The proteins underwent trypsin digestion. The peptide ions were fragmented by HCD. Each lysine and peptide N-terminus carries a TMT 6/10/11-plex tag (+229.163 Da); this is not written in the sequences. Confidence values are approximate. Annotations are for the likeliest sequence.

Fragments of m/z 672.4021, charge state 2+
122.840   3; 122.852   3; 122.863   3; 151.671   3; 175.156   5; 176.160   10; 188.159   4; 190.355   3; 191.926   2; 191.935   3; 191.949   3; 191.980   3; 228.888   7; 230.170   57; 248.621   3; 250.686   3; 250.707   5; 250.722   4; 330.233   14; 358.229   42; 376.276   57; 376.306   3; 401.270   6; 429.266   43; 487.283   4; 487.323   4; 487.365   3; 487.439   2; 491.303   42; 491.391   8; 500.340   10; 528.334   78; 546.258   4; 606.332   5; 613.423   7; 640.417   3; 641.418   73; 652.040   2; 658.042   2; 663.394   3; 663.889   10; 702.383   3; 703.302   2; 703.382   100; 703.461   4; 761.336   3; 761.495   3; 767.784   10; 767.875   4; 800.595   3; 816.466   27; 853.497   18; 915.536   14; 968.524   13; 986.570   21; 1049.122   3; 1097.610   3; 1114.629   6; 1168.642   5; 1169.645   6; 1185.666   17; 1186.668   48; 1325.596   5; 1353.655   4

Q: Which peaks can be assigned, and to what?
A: 230.170 is intact tag, 330.233 is a(1), 358.229 is b(1), 376.276 is y(1), 401.270 is a(2), 429.266 is b(2), 491.303 is y(2), 500.340 is a(3), 528.334 is b(3), 606.332 is y(3), 613.423 is a(4), 641.418 is b(4), 663.394 is parent-H2O²⁺, 663.889 is parent-NH3²⁺, 703.382 is y(4), 816.466 is y(5), 853.497 is b(6), 915.536 is y(6), 968.524 is b(7), 986.570 is y(7)

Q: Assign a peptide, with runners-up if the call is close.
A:
* QAVIPDDK (confidence 0.99)

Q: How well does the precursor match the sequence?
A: The error is +2.6 ppm relative to the theoretical m/z of 672.4004.

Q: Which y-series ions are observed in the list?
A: y1, y2, y3, y4, y5, y6 and y7.

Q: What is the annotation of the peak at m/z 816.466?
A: Ion: y(5). m/z: 816.466. Corresponds to the last 5 residues (IPDDK), charge 1+.